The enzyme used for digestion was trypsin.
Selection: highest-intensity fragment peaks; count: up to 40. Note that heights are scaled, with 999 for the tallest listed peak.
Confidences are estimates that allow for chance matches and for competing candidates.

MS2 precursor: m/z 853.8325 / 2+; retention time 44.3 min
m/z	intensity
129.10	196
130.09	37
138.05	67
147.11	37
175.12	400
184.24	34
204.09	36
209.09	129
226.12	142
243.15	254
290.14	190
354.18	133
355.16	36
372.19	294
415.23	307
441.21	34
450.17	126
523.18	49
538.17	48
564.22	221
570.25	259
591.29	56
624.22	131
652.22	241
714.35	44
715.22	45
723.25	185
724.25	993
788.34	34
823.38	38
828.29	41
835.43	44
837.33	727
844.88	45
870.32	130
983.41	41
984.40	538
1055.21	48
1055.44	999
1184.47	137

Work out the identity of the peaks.
175.12: y1 +R
290.14: y2 +D
450.17: y3 +C[Carbamidomethyl]
564.22: y4 +N
724.25: y5 +C[Carbamidomethyl]
837.33: y6 +I
984.40: y7 +F
1055.44: y8 +A
1184.47: y9 +E
243.15: b2 +NK
372.19: b3 +E
523.18: b4 +C[Trioxidation]
652.22: b5 +E
723.25: b6 +A
870.32: b7 +F
983.41: b8 +I
226.12: b2-NH3
354.18: b3-H2O
355.16: b3-NH3

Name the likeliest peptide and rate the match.
NKEC[Trioxidation]EAFIC[Carbamidomethyl]NC[Carbamidomethyl]DR (confidence 0.90)

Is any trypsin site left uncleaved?
1, C-terminal to K2.

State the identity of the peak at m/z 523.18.
m/z 523.18 is identified as b4, representing the first 4 residues (NKEC), charge 1+.

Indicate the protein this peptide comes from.
Phospholipase A2 (PLA2G1B, P04054, Homo sapiens), residues 110 to 122.

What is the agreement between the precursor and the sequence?
Error in ppm: +0.6 (calculated m/z 853.8320).